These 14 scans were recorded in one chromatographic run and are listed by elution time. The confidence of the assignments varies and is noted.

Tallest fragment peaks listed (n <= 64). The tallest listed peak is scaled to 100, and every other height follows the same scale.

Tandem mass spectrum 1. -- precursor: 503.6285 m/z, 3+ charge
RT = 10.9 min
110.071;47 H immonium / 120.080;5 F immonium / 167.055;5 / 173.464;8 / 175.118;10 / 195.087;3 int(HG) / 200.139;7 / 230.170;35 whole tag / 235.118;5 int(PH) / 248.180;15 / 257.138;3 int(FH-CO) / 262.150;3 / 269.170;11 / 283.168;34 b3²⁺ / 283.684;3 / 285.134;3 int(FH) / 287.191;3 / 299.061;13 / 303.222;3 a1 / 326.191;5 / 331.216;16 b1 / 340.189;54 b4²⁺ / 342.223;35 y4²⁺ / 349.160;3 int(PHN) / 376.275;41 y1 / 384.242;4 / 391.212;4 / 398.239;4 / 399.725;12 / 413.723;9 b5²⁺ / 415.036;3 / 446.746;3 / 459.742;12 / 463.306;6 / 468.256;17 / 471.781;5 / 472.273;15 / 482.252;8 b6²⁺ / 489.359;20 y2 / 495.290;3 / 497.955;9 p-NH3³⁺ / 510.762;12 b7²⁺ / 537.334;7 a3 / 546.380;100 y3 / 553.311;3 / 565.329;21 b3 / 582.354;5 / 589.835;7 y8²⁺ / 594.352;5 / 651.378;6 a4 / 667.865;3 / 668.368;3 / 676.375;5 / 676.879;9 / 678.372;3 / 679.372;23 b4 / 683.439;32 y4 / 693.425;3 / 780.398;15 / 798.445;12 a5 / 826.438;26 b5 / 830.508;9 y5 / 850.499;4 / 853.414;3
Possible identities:
1. [TMT6plex]-TPHNFHGIK[TMT6plex], 0.99
PTMs: a TMT 6/10/11-plex tag on the N-terminus and a TMT 6/10/11-plex tag on K9
Theoretical neutral mass: 1507.8665 Da
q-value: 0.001
Neutral mass: 1507.864 Da

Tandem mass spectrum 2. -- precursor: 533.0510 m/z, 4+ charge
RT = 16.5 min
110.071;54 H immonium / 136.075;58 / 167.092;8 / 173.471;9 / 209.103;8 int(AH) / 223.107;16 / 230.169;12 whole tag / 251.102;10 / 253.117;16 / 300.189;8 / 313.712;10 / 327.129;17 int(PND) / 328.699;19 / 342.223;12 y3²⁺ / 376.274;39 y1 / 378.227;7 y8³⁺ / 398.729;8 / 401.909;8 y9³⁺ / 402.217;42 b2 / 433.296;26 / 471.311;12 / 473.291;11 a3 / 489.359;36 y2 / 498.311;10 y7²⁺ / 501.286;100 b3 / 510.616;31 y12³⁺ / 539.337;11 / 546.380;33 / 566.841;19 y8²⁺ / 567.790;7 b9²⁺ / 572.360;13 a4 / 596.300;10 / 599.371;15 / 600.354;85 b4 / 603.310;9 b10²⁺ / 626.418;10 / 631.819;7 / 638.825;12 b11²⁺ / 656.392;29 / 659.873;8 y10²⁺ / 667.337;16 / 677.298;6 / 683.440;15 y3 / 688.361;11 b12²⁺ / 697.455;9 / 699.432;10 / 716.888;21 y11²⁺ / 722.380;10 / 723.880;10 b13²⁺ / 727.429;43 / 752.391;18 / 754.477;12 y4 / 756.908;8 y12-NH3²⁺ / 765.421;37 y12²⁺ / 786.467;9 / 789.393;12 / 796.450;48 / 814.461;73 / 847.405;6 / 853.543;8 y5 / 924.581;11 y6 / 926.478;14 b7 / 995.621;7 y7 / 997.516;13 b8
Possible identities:
1. [TMT6plex]-GDVVPNDAHAAVAH[Carbamidomethyl]LK[TMT6plex], 0.75
2. other, 0.25
Neutral mass: 2128.175 Da

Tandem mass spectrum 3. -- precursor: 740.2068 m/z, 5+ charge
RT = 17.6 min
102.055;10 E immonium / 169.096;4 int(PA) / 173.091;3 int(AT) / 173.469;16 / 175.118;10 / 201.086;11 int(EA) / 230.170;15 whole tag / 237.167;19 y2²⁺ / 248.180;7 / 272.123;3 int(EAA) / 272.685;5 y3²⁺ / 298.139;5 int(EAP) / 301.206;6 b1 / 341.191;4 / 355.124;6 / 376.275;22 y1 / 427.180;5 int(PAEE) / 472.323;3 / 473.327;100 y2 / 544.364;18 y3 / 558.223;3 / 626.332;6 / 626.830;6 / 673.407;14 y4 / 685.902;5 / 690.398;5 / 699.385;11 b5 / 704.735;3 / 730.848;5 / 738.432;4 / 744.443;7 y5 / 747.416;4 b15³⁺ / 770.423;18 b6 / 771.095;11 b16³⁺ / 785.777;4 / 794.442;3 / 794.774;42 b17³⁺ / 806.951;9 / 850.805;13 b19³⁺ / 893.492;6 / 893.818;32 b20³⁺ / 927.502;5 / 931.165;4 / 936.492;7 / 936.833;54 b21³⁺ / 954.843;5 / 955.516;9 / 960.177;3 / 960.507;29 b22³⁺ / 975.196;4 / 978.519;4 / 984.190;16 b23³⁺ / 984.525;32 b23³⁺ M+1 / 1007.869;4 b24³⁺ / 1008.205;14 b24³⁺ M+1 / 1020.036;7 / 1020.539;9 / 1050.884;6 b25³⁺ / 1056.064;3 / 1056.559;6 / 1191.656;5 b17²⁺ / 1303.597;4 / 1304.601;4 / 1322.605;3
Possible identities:
1. [TMT6plex]-APATEAPAEEAK[TMT6plex]K[TMT6plex]EEAAPAEEAAAEAPK[TMT6plex] via the M+3 peak, 0.99
PTMs: a TMT 6/10/11-plex tag on the N-terminus, a TMT 6/10/11-plex tag on K12, a TMT 6/10/11-plex tag on K13 and a TMT 6/10/11-plex tag on K28
Theoretical neutral mass: 3692.9920 Da
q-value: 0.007
Neutral mass: 3695.998 Da (M+3 peak)

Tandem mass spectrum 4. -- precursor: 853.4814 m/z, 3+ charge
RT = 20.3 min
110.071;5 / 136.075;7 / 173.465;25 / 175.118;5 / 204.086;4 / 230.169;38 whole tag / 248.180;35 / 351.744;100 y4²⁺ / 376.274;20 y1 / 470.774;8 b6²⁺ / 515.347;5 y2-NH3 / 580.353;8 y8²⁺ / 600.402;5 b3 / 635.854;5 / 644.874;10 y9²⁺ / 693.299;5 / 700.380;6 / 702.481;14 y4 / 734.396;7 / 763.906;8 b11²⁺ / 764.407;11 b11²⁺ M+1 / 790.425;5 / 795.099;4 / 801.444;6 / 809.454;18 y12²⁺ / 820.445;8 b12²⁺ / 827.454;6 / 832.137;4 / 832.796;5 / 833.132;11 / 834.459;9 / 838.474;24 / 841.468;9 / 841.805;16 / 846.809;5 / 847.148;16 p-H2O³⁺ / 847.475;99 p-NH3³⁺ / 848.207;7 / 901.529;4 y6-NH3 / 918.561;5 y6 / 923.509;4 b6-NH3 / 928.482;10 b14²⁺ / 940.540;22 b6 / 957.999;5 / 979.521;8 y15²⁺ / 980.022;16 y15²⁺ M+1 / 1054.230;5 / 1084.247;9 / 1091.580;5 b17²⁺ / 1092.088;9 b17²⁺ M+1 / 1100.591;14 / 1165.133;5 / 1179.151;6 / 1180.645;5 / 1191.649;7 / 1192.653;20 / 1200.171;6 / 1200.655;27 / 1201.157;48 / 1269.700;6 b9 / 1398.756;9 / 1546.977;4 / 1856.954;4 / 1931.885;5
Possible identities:
1. [TMT6plex]-TIRPQDVTEEQLTDGLRK[TMT6plex] via the M+1 peak, 0.90
PTMs: a TMT 6/10/11-plex tag on the N-terminus and a TMT 6/10/11-plex tag on K18
Theoretical neutral mass: 2556.4277 Da
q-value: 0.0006
Neutral mass: 2557.422 Da (M+1 peak)

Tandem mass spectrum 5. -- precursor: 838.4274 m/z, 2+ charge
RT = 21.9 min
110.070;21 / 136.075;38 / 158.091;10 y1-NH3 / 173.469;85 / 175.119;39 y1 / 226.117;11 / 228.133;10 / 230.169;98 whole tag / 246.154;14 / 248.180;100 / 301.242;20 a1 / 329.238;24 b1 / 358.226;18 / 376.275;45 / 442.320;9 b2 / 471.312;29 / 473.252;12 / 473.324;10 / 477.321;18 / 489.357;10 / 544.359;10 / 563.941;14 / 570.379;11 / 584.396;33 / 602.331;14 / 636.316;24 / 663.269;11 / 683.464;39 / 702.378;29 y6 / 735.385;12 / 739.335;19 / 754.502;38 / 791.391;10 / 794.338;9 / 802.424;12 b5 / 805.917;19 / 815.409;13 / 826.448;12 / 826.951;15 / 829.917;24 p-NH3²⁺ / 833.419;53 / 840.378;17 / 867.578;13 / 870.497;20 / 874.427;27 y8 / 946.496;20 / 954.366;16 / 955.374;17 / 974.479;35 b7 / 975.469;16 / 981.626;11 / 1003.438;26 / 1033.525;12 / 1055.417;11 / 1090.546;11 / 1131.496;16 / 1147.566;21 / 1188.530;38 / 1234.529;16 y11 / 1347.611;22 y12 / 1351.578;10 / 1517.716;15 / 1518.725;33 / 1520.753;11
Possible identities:
1. [TMT6plex]-VINMDGDVEVAQ[Deamidated]R, 0.60
2. other, 0.40
Neutral mass: 1674.840 Da

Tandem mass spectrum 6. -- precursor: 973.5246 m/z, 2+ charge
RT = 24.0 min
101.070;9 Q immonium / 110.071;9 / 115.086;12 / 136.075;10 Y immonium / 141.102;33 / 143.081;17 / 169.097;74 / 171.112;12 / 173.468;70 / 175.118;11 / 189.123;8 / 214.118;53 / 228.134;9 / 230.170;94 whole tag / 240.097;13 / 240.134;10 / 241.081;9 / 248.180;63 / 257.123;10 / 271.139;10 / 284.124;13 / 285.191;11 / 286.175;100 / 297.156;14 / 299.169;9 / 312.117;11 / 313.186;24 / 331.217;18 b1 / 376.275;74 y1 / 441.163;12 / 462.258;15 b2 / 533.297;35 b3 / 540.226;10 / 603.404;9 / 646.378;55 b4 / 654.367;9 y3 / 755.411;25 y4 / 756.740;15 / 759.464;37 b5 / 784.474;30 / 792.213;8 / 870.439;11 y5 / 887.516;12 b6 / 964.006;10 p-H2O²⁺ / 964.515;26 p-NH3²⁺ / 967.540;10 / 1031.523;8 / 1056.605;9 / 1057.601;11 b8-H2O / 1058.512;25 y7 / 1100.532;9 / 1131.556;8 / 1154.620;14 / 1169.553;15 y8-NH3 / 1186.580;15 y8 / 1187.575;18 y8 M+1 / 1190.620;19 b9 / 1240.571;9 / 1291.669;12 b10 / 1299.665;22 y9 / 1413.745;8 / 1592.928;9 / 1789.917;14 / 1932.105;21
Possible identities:
1. [TMT6plex]-TMALIQSTDTYDK[TMT6plex] via the M+1 peak, 0.99
PTMs: a TMT 6/10/11-plex tag on the N-terminus and a TMT 6/10/11-plex tag on K13
Theoretical neutral mass: 1944.0280 Da
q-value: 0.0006
Neutral mass: 1945.035 Da (M+1 peak)

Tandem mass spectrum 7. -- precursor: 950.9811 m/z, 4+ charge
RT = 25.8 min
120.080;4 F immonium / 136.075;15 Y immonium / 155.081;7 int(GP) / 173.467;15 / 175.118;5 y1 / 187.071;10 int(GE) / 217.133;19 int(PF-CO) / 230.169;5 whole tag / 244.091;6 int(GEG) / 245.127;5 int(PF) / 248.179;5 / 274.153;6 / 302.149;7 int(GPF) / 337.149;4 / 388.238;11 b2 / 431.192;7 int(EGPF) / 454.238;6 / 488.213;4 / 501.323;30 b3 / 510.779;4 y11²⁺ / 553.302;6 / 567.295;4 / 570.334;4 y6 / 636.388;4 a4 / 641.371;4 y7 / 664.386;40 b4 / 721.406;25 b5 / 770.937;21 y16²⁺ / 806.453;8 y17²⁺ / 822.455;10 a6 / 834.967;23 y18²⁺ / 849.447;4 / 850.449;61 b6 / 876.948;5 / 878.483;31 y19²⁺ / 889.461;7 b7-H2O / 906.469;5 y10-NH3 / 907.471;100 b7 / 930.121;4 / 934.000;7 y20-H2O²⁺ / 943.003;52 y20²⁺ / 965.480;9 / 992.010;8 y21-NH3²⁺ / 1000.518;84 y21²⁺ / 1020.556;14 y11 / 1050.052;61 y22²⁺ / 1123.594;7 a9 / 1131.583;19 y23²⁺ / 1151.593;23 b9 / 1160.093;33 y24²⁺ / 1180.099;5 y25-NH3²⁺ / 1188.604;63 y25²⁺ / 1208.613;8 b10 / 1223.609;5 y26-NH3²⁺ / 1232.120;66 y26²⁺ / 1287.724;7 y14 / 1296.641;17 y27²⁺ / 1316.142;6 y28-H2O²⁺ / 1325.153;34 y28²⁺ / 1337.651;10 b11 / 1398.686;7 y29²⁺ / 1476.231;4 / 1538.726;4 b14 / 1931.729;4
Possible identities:
1. [TMT6plex]-SALYGEGPFGESGGYVDESGAPRPGLPGPQAGPAGLR via the M+1 peak, 0.99
PTMs: a TMT 6/10/11-plex tag on the N-terminus
Theoretical neutral mass: 3798.8805 Da
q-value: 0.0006
Neutral mass: 3799.895 Da (M+1 peak)

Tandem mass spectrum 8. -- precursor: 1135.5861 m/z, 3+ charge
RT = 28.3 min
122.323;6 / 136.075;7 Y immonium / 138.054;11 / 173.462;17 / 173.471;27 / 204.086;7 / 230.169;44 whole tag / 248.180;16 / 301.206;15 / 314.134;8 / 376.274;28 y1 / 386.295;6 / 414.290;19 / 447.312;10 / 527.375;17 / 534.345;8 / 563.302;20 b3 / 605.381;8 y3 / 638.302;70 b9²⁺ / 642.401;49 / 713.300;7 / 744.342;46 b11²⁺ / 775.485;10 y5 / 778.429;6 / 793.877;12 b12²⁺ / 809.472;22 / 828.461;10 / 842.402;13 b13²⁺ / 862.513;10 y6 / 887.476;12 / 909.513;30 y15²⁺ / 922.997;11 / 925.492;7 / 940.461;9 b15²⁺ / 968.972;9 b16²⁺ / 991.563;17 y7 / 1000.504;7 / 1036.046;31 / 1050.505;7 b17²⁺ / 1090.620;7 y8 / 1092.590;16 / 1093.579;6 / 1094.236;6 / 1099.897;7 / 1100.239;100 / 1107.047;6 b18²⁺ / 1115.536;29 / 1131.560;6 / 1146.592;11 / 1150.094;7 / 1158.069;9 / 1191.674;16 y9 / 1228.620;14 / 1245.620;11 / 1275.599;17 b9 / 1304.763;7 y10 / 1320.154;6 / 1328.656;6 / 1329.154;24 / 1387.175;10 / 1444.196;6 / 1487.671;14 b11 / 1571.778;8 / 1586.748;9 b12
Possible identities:
1. [TMT6plex]-FADSRPPC[Carbamidomethyl]DPDVPPVGYITVESGLTQK[TMT6plex] via the M+1 peak, 0.99
PTMs: a TMT 6/10/11-plex tag on the N-terminus, carbamidomethylation on C8 and a TMT 6/10/11-plex tag on K27
Theoretical neutral mass: 3402.7535 Da
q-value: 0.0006
Neutral mass: 3403.736 Da (M+1 peak)

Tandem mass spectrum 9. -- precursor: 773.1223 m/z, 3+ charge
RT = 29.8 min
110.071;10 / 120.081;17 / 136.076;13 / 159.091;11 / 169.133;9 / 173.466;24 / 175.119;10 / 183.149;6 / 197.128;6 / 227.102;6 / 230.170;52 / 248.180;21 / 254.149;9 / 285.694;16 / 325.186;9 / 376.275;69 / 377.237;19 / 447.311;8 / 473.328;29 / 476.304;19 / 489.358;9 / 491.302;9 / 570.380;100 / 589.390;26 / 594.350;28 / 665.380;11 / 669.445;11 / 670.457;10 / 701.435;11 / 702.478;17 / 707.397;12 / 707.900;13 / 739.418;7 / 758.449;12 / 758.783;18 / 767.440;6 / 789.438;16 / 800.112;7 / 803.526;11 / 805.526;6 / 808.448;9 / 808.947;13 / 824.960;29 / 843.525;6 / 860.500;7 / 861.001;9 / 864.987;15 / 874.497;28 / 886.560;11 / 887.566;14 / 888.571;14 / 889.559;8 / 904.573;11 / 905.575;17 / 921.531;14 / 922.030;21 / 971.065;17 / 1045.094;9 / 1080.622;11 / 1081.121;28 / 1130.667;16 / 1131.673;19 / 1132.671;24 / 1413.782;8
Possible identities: unknown
Neutral mass: 2316.345 Da

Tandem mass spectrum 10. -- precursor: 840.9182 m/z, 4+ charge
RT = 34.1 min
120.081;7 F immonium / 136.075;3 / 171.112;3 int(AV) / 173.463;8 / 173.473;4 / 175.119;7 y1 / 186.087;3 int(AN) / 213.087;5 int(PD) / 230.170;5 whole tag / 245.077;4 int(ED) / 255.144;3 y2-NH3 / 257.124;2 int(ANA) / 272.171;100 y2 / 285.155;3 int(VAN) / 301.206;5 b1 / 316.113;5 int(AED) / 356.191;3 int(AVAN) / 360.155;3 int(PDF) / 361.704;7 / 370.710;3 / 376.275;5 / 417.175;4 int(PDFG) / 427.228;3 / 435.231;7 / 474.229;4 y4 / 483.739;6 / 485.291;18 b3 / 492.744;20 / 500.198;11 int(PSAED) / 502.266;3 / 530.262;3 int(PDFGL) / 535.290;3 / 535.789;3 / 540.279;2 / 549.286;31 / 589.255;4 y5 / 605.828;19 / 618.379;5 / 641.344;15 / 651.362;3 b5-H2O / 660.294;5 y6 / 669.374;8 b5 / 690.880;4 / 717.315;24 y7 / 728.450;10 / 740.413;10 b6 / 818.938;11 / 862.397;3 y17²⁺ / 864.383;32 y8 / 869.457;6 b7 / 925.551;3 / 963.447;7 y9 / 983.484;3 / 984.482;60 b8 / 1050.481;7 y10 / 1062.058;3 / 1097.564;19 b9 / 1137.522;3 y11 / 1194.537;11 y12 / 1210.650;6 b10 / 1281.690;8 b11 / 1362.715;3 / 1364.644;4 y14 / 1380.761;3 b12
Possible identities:
1. [TMT6plex]-APSPSAEDILAVANAPDFGLGSSVFGADSDPR via the M+1 peak, 0.98
PTMs: a TMT 6/10/11-plex tag on the N-terminus
Theoretical neutral mass: 3358.6520 Da
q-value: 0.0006
Neutral mass: 3359.644 Da (M+1 peak)

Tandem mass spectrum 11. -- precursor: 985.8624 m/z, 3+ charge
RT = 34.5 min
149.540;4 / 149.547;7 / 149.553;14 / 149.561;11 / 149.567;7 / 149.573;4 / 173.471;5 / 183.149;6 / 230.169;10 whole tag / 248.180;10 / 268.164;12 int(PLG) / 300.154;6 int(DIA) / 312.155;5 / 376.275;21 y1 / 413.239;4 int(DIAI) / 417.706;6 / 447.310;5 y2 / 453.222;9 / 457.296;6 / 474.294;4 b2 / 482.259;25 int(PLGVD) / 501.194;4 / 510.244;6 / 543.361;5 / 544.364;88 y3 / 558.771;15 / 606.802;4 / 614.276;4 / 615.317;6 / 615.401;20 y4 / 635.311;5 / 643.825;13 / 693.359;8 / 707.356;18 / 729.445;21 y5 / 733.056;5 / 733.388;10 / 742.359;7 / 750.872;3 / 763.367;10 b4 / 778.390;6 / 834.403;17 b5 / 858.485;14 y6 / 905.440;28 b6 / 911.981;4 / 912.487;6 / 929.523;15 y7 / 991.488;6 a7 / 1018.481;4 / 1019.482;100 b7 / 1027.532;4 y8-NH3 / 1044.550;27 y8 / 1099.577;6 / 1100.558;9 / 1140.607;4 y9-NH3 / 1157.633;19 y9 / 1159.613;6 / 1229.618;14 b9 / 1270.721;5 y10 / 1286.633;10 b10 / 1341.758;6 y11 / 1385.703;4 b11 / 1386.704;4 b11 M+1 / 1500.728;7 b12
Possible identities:
1. [TMT6plex]-MLC[Carbamidomethyl]EAANPLGVDIAILDAENAPAK[TMT6plex] via the M+1 peak, 0.99
PTMs: a TMT 6/10/11-plex tag on the N-terminus, carbamidomethylation on C3 and a TMT 6/10/11-plex tag on K24
Theoretical neutral mass: 2953.5659 Da
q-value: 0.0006
Neutral mass: 2954.565 Da (M+1 peak)

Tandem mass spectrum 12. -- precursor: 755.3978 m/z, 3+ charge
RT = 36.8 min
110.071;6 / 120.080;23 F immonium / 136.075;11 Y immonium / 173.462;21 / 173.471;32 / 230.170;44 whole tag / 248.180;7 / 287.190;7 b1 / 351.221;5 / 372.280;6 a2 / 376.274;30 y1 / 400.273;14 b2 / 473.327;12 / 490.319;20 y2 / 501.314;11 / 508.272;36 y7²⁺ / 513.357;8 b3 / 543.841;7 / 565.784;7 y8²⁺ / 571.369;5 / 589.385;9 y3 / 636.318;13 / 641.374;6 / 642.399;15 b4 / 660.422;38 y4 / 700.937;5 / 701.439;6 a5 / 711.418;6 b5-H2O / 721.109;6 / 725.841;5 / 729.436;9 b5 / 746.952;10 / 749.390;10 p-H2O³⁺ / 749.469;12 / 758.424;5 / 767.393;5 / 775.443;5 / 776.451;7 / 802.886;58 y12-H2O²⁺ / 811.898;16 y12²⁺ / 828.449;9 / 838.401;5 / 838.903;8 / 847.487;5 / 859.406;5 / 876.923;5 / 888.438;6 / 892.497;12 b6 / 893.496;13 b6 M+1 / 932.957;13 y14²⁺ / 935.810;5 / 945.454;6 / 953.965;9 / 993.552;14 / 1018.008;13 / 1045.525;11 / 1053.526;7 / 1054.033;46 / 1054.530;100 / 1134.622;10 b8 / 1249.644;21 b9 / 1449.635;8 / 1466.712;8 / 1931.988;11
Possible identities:
1. [TMT6plex]-GILESYLEDFADAVNK[TMT6plex] and a sodium ion in place of a proton (+21.982 Da), position not fixed by the fragments, 0.90
Neutral mass: 2263.172 Da

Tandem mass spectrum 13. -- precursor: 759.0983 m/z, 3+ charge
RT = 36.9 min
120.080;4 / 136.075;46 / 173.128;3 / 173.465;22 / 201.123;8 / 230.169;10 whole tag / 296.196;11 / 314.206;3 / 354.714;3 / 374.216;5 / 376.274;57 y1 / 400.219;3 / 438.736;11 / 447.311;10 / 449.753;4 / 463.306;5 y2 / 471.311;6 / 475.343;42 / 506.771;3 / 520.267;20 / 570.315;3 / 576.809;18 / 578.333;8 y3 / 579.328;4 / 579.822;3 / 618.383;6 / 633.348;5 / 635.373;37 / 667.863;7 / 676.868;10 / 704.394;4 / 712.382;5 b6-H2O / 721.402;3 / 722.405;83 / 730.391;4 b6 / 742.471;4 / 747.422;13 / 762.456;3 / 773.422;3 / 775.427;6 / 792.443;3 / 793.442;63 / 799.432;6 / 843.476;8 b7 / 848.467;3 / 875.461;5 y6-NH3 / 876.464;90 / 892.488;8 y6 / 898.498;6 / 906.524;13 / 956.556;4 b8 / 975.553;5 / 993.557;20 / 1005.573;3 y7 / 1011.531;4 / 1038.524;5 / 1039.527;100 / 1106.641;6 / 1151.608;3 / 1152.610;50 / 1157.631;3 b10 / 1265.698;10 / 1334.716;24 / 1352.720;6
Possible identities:
1. [TMT6plex]-AGDGLSLLNSLISNIN[Deamidated]SK[TMT6plex], 0.70
2. other, 0.30
Neutral mass: 2274.273 Da

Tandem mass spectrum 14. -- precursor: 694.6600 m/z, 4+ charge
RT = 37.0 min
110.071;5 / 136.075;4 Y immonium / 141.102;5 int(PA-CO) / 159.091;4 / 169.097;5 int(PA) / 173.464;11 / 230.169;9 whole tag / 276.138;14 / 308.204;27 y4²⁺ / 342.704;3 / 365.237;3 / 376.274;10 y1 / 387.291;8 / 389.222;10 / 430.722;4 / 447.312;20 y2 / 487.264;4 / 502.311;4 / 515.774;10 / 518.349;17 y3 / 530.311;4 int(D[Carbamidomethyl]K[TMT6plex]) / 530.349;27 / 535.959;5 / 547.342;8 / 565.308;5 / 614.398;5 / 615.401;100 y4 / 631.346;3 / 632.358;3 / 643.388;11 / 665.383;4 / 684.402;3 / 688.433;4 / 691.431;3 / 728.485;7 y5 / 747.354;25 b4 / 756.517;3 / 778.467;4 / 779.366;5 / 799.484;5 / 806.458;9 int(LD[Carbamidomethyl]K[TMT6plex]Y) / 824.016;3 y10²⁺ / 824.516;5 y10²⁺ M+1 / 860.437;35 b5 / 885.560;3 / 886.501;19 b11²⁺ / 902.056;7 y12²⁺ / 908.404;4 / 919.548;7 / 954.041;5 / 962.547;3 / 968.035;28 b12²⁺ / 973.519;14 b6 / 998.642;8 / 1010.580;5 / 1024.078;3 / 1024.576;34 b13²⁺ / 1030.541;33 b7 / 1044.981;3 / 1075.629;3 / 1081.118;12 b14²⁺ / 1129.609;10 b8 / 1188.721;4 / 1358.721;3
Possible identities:
1. [TMT6plex]-IC[Carbamidomethyl]EDILGVLD[Carbamidomethyl]K[TMT6plex]YLIPAAK[TMT6plex], 0.75
2. other, 0.25
Neutral mass: 2774.611 Da

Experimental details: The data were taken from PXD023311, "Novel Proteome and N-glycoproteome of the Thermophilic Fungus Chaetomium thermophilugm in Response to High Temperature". Species: Thermochaetoides thermophila. Conditions of this sample: strain: CGMCC 3.17990; material: mycelium; medium: CCM medium; time: 3 days growth; temperature: 30, 50 and 55 °C mixed in one TMT set; fraction: 1. The digestion used trypsin. Spectra from Q Exactive Plus, fragmentation method HCD.